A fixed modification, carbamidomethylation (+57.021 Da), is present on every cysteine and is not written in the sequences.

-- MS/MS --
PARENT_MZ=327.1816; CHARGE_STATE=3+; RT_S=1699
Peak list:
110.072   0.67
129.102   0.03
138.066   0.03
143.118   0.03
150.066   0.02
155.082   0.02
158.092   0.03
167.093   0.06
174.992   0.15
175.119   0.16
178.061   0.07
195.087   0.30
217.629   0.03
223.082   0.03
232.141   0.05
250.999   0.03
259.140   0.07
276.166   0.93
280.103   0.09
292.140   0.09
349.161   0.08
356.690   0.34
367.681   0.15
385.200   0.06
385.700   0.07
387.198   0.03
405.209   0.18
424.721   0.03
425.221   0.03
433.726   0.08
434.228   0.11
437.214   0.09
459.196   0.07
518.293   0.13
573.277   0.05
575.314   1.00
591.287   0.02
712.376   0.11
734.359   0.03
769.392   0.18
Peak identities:
- y1 +R, 175.119
- y2 +T, 276.166
- y3 +E, 405.209
- y4 +L, 518.293
- y5 +G, 575.314
- y6 +H, 712.376
- y6^2, 356.690
- y7 +G, 769.392
- y7^2, 385.200
- y8^2 +P, 433.726
- y1-17, 158.092
- y2-17, 259.140
- y3-18, 387.198
- y8-18^2, 424.721
- int(PG), 155.082
- int(GH-28), 167.093
- int(GH), 195.087
- int(PGH), 292.140
- int(PGHG), 349.161
- int(HGLE), 437.214
- int(PGHGLE), 591.287
- imm(H), 110.072
- y8-18^2 isotope, 425.221
Possible sequences: {"LPGHGLETR": 0.99}
Modified residues: none
Formula: C42H70N14O13
Theoretical neutral mass: 978.5247 Da
Share of listed intensity explained: 82%
Cleavages seen: 8 of 8
Protein match: Kallistatin (SERPINA4, P29622)
Precursor neutral mass: 978.523 Da

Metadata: Origin (species): Homo sapiens. Fragmentation by HCD.